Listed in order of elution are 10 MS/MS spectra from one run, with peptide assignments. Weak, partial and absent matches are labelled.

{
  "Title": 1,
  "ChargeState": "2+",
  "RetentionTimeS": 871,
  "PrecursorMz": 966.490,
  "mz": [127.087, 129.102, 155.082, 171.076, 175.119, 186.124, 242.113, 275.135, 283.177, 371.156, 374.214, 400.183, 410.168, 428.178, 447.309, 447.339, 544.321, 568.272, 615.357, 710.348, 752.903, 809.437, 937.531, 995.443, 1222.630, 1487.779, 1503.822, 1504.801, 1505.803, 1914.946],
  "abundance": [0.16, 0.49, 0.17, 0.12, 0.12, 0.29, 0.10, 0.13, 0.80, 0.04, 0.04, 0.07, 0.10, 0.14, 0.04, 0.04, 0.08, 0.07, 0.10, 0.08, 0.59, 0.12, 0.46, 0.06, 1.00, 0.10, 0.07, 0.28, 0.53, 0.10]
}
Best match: GPSGEPGKP[Oxidation]GDKGHAGLAGAR
Probability: 70%
Neutral mass: 1930.965 Da
Annotation:
a2 127.087
b2 155.082
internal P[Oxidation]G 171.076
y1 175.119
internal GK 186.124
b3 242.113
internal PGK 283.177
internal PSGE 371.156
y4 374.214
a5 400.183
b5-H2O 410.168
b5 428.178
y6 544.321
internal PGKP[Oxidation]GD 568.272
y7 615.357
b8 710.348
y16(2+) 752.903
y9 809.437
y10 937.531
b11 995.443
y13 1222.630
y16-NH3 1487.779
y16 1504.801

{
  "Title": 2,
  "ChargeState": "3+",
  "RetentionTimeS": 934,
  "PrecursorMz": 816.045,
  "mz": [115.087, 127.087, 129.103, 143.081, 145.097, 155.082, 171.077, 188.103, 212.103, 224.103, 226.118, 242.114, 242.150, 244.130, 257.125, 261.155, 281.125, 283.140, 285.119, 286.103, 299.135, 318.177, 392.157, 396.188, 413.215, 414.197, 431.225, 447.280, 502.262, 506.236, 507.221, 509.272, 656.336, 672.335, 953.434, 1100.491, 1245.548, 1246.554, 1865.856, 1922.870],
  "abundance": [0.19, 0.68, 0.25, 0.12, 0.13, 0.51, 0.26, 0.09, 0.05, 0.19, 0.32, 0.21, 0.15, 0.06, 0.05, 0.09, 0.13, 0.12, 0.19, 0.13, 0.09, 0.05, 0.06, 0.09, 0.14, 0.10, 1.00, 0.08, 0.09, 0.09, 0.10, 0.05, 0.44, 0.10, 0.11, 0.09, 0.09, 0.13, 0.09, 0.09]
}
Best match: GPSGPQGPSGP[Oxidation]P[Oxidation]GP[Oxidation]KGNSGEPGAP[Oxidation]GNK
Probability: 10%
Other candidates: GPSGPQGP[Oxidation]SGPP[Oxidation]GP[Oxidation]KGNSGEPGAP[Oxidation]GNK (prob. 10%); GPSGPQGP[Oxidation]SGP[Oxidation]P[Oxidation]GPKGNSGEPGAP[Oxidation]GNK (prob. 10%)
Localization is not certain.
Neutral mass: 2445.113 Da
Annotation, assuming the first:
a2 127.087
y1-H2O 129.103
internal GP[Oxidation]-CO 143.081
b2 155.082
internal GP[Oxidation] 171.077
b3-H2O 224.103
internal PQ 226.118
b3 242.114
internal P[Oxidation]K 242.150
y2-NH3 244.130
y2 261.155
b4-H2O 281.125
internal GPQ 283.140
internal P[Oxidation]GN 285.119
b4 299.135
y3 318.177
b5 396.188
y4-H2O 413.215
y4-NH3 414.197
y4 431.225
y5 502.262
b6-H2O 506.236
b6-NH3 507.221
y7 656.336
y21-NH3(2+) 953.434
y12 1100.491
y20 1865.856
y21 1922.870

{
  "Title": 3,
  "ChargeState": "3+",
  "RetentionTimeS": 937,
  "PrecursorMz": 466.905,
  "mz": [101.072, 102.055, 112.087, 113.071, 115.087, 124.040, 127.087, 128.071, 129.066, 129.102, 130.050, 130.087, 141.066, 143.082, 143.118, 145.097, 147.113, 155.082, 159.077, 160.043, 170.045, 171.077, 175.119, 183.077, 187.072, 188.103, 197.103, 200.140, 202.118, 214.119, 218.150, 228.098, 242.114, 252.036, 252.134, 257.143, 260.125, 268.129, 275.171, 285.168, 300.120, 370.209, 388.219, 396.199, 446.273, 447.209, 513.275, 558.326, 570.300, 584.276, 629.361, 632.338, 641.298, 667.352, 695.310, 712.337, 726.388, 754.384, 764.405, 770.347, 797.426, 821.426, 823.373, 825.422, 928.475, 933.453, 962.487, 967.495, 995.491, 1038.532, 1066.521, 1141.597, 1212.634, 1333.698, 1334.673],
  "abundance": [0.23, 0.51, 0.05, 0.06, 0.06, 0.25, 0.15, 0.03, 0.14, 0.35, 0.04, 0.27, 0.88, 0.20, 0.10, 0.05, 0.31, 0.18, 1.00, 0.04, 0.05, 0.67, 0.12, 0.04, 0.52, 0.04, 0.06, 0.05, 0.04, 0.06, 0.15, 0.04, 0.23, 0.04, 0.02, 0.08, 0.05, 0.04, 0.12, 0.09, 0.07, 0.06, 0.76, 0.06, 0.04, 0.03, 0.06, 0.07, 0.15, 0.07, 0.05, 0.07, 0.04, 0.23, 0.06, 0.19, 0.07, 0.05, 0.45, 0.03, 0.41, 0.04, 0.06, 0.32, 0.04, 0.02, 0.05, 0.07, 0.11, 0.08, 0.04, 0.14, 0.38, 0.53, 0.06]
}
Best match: GERGEAGSPGIP[Oxidation]GAK
Probability: 40%
Neutral mass: 1397.693 Da
Annotation:
E immonium 102.055
R-NH3 immonium 112.087
y1-H2O 129.102
y1-NH3 130.087
y1 147.113
a2 159.077
b2 187.072
y2-H2O 200.140
y2 218.150
internal GSP 242.114
y3 275.171
y4-H2O 370.209
y4 388.219
y6 558.326
b9-H2O 823.373
y13 1212.634

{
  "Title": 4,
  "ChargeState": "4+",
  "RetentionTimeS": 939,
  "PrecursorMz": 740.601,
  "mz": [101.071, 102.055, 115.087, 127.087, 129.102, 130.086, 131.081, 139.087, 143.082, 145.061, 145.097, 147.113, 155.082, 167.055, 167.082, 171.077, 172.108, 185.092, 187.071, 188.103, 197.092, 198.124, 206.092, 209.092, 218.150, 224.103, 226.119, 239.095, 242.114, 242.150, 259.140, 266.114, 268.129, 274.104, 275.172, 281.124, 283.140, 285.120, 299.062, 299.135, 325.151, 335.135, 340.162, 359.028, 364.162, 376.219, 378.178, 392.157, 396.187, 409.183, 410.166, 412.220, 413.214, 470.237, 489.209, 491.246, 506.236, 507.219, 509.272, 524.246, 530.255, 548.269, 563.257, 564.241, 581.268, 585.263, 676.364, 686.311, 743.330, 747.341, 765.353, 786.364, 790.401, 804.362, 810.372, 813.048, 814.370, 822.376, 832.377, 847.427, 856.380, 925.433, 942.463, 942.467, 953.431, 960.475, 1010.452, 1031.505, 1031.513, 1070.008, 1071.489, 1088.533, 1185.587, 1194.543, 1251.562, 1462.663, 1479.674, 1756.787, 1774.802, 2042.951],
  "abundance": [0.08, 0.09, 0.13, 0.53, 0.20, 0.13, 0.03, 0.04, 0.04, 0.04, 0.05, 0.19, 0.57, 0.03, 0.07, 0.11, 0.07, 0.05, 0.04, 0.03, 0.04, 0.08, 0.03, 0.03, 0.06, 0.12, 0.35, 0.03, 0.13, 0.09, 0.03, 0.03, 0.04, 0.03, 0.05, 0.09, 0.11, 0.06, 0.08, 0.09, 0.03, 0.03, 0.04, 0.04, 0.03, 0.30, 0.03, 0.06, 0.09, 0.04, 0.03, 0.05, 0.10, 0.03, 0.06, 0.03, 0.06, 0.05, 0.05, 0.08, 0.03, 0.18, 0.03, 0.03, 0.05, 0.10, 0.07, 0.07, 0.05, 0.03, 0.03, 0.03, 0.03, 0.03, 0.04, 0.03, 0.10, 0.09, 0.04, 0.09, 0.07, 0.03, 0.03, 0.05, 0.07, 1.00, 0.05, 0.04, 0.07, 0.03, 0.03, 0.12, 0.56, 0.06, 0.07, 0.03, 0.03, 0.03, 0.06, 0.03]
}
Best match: GPSGPQGPSGPP[Oxidation]GP[Oxidation]KGNSGEPGAP[Oxidation]GNKGDTGAK
Probability: 45%
Other candidates: GPSGPQGPSGP[Oxidation]P[Oxidation]GPKGNSGEPGAP[Oxidation]GNKGDTGAK (prob. 20%)
Localization is not certain.
Neutral mass: 2958.375 Da
Annotation, assuming the first:
Q immonium 101.071
E immonium 102.055
a2 127.087
y1-H2O 129.102
y1-NH3 130.086
internal P[Oxidation]G-CO 143.082
internal SG 145.061
y1 147.113
b2 155.082
internal PS-H2O 167.082
internal P[Oxidation]G 171.077
internal PS 185.092
internal GE 187.071
internal PQ-CO 198.124
y2 218.150
b3-H2O 224.103
internal PQ 226.119
b3 242.114
internal P[Oxidation]K 242.150
internal GPP[Oxidation] 268.129
internal SGE 274.104
y3 275.172
b4-H2O 281.124
internal GPQ 283.140
internal P[Oxidation]GN 285.120
b4 299.135
internal GPP[Oxidation]G 325.151
internal GPQG 340.162
y4 376.219
b5-H2O 378.178
b5 396.187
internal P[Oxidation]GP[Oxidation]K 412.220
internal P[Oxidation]KGN 413.214
internal P[Oxidation]GNKG 470.237
y5 491.246
b6-H2O 506.236
b6-NH3 507.219
internal PP[Oxidation]GP[Oxidation]K 509.272
b6 524.246
y6-H2O 530.255
y6 548.269
b7-H2O 563.257
b7-NH3 564.241
b7 581.268
internal P[Oxidation]GNKGD 585.263
y7 676.364
b9-H2O 747.341
b9 765.353
b18-NH3(2+) 786.364
y8 790.401
b10-H2O 804.362
b19-H2O(2+) 814.370
b10 822.376
y9 847.427
y10-H2O 942.463
y10 960.475
y11 1031.513
b13-H2O 1071.489
y12 1088.533
y13 1185.587
b20-H2O 1756.787
b20 1774.802

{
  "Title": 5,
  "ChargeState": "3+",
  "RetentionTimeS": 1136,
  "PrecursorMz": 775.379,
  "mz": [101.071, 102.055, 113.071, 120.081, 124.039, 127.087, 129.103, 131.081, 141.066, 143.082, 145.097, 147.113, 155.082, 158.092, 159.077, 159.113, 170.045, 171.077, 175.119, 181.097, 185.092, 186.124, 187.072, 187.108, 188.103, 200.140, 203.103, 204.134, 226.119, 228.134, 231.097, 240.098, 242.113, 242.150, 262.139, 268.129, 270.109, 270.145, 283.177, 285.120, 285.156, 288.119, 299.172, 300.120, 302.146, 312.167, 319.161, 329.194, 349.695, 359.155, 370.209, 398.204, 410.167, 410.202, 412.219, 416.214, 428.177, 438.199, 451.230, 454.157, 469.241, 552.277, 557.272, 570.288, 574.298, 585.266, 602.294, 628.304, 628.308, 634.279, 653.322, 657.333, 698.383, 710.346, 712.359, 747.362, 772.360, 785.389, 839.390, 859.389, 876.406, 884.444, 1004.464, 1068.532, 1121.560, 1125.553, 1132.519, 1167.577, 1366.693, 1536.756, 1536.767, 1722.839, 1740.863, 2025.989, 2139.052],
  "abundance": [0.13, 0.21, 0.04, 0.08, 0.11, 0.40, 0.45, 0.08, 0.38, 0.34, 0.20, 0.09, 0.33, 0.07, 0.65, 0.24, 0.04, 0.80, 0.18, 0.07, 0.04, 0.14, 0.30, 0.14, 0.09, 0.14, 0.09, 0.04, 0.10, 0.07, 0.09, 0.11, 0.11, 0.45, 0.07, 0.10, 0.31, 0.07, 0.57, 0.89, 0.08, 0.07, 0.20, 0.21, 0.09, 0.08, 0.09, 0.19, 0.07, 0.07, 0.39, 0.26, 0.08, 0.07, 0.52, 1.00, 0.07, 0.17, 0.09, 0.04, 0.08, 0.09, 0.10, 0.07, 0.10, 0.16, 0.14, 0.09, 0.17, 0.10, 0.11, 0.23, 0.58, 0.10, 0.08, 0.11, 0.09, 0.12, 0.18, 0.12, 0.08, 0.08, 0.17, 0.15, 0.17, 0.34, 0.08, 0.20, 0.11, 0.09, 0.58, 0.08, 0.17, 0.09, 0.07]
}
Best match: GEP[Oxidation]GNIGFP[Oxidation]GP[Oxidation]KGPSGEPGKPGDK
Probability: 75%
Neutral mass: 2323.115 Da
Annotation:
E immonium 102.055
F immonium 120.081
y1-H2O 129.103
y1 147.113
a2 159.077
b2 187.072
internal GPS 242.113
y2 262.139
internal PGD 270.109
internal KGP 283.177
internal P[Oxidation]GN 285.120
internal GNI 285.156
internal GP[Oxidation]K 299.172
b3 300.120
y3 319.161
y7(2+) 349.695
internal KGPS 370.209
y4-H2O 398.204
internal P[Oxidation]GP[Oxidation]K 412.219
y4 416.214
b5-NH3 454.157
internal P[Oxidation]GP[Oxidation]KG 469.241
internal PGKPGD 552.277
internal P[Oxidation]GNIGF 602.294
y7 698.383
y15(2+) 712.359
y9 884.444
y11 1068.532
y12 1125.553
y14 1366.693
y16 1536.767
y18-H2O 1722.839
y18 1740.863

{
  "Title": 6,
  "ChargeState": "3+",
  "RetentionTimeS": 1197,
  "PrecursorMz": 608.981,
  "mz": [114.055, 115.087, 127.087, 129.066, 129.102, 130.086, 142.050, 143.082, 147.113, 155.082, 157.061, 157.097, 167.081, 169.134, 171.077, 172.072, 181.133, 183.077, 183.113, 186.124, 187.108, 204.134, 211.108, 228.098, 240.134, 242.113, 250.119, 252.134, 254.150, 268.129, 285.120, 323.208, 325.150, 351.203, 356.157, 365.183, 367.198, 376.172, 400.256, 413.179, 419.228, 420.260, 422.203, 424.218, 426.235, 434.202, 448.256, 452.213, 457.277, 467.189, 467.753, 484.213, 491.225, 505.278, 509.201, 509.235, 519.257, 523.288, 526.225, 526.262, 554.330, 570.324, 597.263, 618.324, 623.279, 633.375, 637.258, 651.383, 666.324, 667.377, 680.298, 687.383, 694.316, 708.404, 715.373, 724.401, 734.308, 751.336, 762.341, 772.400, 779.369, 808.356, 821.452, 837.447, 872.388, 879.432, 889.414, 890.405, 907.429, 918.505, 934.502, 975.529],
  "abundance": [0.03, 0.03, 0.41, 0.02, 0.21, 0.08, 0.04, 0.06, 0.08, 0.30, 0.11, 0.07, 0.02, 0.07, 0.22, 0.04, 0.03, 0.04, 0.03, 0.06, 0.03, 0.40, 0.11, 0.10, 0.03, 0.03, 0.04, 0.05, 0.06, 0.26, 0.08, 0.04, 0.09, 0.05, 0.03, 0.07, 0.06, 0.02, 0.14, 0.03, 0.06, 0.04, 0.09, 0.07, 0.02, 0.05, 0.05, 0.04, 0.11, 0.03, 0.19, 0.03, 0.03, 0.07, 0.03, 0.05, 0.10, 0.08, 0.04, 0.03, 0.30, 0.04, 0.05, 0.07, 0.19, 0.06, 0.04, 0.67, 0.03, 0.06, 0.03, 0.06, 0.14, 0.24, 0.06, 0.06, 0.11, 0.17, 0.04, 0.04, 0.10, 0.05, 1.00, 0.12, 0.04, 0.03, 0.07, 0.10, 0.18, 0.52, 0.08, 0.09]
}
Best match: VGPP[Oxidation]GPSGNAGPP[Oxidation]GPPGPVGK
Probability: 70%
Neutral mass: 1823.921 Da
Annotation:
internal GP-CO 127.087
internal AG 129.066
a2 129.102
y1-NH3 130.086
internal P[Oxidation]G-CO 143.082
y1 147.113
internal GP 155.082
b2 157.097
internal P[Oxidation]G 171.077
internal GN 172.072
internal PP[Oxidation]-CO 183.113
y2-H2O 186.124
y2-NH3 187.108
y2 204.134
internal PP[Oxidation] 211.108
internal GPS 242.113
internal GPP 252.134
b3 254.150
internal GPP[Oxidation] 268.129
internal GPP[Oxidation]G 325.150
internal PGPV 351.203
internal PSGN 356.157
internal PP[Oxidation]GP 365.183
b4 367.198
y4 400.256
internal P[Oxidation]GPPG 422.203
b5 424.218
internal PPGPV 448.256
internal PP[Oxidation]GPS 452.213
y5 457.277
internal PSGNAG 484.213
internal PPGPVG 505.278
internal PP[Oxidation]GPSG 509.235
internal PP[Oxidation]GPPG 519.257
internal P[Oxidation]GPSGN 526.225
y6 554.330
y7 651.383
y8 708.404
b9-NH3 762.341
b9 779.369
y9 821.452
a11 879.432
b11-H2O 889.414
b11-NH3 890.405
b11 907.429
y10 918.505
y11 975.529

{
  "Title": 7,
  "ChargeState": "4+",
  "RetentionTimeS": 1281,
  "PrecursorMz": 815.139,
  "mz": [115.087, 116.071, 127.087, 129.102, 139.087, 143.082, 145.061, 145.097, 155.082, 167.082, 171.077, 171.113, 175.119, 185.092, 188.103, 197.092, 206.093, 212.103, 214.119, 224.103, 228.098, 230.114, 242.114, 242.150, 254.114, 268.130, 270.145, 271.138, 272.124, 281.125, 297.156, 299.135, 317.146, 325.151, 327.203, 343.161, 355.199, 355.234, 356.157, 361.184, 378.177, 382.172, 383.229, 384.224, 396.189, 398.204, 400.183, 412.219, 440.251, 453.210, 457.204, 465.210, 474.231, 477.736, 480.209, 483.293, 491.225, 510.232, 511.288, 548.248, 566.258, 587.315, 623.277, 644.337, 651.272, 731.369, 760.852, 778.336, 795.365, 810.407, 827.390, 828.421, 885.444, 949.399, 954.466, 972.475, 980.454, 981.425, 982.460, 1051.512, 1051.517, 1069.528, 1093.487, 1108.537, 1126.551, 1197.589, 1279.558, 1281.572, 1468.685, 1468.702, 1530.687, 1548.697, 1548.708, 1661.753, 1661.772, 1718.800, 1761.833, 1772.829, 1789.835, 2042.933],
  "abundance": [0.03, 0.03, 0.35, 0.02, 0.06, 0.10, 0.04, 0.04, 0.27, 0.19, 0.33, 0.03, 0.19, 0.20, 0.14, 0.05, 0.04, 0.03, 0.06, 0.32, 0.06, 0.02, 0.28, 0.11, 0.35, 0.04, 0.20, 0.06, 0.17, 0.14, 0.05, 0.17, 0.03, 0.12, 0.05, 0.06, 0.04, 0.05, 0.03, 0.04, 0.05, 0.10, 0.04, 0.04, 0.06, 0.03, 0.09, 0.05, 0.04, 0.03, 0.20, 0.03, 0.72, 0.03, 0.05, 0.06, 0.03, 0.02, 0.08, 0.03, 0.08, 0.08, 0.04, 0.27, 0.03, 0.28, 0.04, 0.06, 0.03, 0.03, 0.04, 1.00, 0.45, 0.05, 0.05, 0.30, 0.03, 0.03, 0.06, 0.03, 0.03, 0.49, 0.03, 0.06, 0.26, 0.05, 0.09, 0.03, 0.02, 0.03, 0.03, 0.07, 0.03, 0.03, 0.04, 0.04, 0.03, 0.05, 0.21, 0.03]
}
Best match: GPSGPP[Oxidation]GP[Oxidation]DGNKGEP[Oxidation]GVLGAP[Oxidation]GTAGPSGPSGLP[Oxidation]GER
Probability: 70%
Neutral mass: 3256.527 Da
Annotation:
a2 127.087
internal P[Oxidation]G-CO 143.082
internal SG 145.061
b2 155.082
internal PS-H2O 167.082
internal P[Oxidation]G 171.077
internal LG 171.113
y1 175.119
internal PS 185.092
internal GTA-H2O 212.103
a3 214.119
b3-H2O 224.103
internal GTA 230.114
b3 242.114
internal LGA 242.150
internal P[Oxidation]GT-H2O 254.114
internal GPP[Oxidation] 268.130
internal P[Oxidation]GV 270.145
a4 271.138
internal P[Oxidation]GT 272.124
b4-H2O 281.125
b4 299.135
internal GPP[Oxidation]G 325.151
internal GVLG 327.203
internal AP[Oxidation]GT 343.161
internal LGAP[Oxidation] 355.199
y3 361.184
b5-H2O 378.177
internal P[Oxidation]GVL 383.229
b5 396.189
internal P[Oxidation]GTAG 400.183
internal P[Oxidation]GVLG 440.251
y4-NH3 457.204
y4 474.231
y10-H2O(2+) 477.736
b6-H2O 491.225
internal P[Oxidation]GVLGA 511.288
b7-H2O 548.248
b7 566.258
y5 587.315
y6 644.337
y7 731.369
y8-H2O 810.407
y8 828.421
y9 885.444
y10-H2O 954.466
y10 972.475
b22(2+) 980.454
y11-H2O 1051.517
y11 1069.528
b12 1093.487
y12-H2O 1108.537
y12 1126.551
y13 1197.589
b14 1279.558
b34-H2O(2+) 1468.685
y16 1468.702
b17-H2O 1530.687
b17 1548.697
b18 1661.772
b19 1718.800
a20 1761.833
b20 1789.835
b23-H2O 2042.933

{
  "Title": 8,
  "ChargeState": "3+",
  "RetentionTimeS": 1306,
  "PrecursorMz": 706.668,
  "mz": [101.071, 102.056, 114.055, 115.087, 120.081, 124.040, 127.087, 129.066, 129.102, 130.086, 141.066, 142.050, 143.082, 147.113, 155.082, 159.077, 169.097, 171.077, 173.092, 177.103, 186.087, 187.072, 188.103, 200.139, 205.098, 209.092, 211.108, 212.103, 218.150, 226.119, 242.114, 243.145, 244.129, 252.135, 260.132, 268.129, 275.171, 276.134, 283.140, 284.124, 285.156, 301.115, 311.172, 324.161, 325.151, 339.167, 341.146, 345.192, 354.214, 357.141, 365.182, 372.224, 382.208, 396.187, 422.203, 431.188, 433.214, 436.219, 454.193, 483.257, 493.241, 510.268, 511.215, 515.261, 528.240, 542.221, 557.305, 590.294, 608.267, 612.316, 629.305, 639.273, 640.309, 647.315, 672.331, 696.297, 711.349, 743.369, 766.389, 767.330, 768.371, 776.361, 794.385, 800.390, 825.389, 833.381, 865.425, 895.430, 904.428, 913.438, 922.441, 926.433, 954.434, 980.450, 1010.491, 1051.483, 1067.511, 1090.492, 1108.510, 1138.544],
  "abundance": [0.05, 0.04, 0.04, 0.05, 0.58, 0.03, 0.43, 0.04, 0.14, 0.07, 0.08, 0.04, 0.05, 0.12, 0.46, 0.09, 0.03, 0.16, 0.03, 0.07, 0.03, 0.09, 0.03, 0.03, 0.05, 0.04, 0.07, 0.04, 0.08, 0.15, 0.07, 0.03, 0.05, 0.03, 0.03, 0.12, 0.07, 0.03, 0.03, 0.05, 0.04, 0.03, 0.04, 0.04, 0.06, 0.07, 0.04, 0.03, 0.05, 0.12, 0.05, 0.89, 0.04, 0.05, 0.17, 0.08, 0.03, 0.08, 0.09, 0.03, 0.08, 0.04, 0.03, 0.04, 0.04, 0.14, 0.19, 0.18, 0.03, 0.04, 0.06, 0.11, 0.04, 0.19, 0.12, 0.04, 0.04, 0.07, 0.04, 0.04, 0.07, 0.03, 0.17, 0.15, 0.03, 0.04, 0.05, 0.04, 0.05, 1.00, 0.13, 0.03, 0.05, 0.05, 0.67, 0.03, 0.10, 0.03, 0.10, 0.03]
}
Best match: GEP[Oxidation]GPPGPAGFAGPP[Oxidation]GADGQPGAK
Probability: 45%
Other candidates: GEPGPP[Oxidation]GPAGFAGPP[Oxidation]GADGQPGAK (prob. 20%); GEPGP[Oxidation]PGPAGFAGPP[Oxidation]GADGQPGAK (prob. 10%)
Localization is not certain.
Neutral mass: 2116.982 Da
Annotation, assuming the first:
Q immonium 101.071
E immonium 102.056
F immonium 120.081
internal GP-CO 127.087
internal AG 129.066
y1-H2O 129.102
y1-NH3 130.086
internal P[Oxidation]G-CO 143.082
y1 147.113
internal GP 155.082
a2 159.077
internal PA 169.097
internal P[Oxidation]G 171.077
internal GF-CO 177.103
internal GQ 186.087
b2 187.072
y2-H2O 200.139
internal GF 205.098
internal PP[Oxidation] 211.108
y2 218.150
internal QP 226.119
internal P[Oxidation]GA 242.114
internal GPP 252.135
internal P[Oxidation]GP 268.129
y3 275.171
internal AGF 276.134
internal GQP 283.140
internal DGQ 301.115
internal GPP[Oxidation]G 325.151
internal AGPP[Oxidation] 339.167
y4-H2O 354.214
b4 357.141
internal P[Oxidation]GPP 365.182
y4 372.224
internal P[Oxidation]GPPG 422.203
b5 454.193
y5-NH3 483.257
internal PP[Oxidation]GADG 511.215
internal P[Oxidation]GADGQ 542.221
y6 557.305
b7 608.267
y7 672.331
y8 743.369
b9 776.361
y9 800.390
b10 833.381
y10-H2O 895.430
y10 913.438
b11 980.450
y11 1010.491
b12 1051.483
y12 1067.511
b13-H2O 1090.492
b13 1108.510
y13 1138.544

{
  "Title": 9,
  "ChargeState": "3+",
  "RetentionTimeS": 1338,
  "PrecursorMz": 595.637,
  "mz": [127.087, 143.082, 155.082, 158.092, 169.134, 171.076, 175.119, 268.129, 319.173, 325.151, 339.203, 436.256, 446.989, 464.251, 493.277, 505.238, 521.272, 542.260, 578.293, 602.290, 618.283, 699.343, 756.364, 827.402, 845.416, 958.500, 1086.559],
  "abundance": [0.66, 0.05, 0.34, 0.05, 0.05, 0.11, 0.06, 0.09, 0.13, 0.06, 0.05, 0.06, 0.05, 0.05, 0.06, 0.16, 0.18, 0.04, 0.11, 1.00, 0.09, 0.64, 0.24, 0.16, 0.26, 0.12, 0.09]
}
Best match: GPP[Oxidation]GPVGPP[Oxidation]GLAGPPGESGR
Probability: 65%
Neutral mass: 1783.889 Da
Annotation:
a2 127.087
internal P[Oxidation]G-CO 143.082
b2 155.082
y1-NH3 158.092
internal P[Oxidation]G 171.076
y1 175.119
b3 268.129
y3 319.173
b4 325.151
internal LAGP 339.203
internal PP[Oxidation]GPV 464.251
a6 493.277
y5 505.238
b6 521.272
b7 578.293
y6 602.290
y7 699.343
y8 756.364
y9 827.402
b10 845.416
b11 958.500
b13 1086.559

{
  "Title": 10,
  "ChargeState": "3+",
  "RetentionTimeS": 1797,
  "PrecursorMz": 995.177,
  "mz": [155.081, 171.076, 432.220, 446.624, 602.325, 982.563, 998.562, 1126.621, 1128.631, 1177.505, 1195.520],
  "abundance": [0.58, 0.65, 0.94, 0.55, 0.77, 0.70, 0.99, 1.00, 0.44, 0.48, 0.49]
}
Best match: GPSGEP[Oxidation]GTAGPP[Oxidation]GTPGPQGLLGAP[Oxidation]GILGLP[Oxidation]GSR
Probability: 25%
Neutral mass: 2982.509 Da
Annotation:
b2 155.081
internal P[Oxidation]G 171.076
y4 432.220
y6 602.325
y10 998.562
y12 1126.621
b14-H2O 1177.505
b14 1195.520

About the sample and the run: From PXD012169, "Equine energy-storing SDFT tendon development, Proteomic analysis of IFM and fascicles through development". Sampled organism(s): Equus caballus. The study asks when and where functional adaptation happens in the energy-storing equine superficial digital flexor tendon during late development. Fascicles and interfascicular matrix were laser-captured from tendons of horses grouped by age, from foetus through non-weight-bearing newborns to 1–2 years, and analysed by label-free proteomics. The sample: material: superficial digital flexor tendon fascicles; time: 0-1 month. The protease here was trypsin. Acquisition was done on Q Exactive.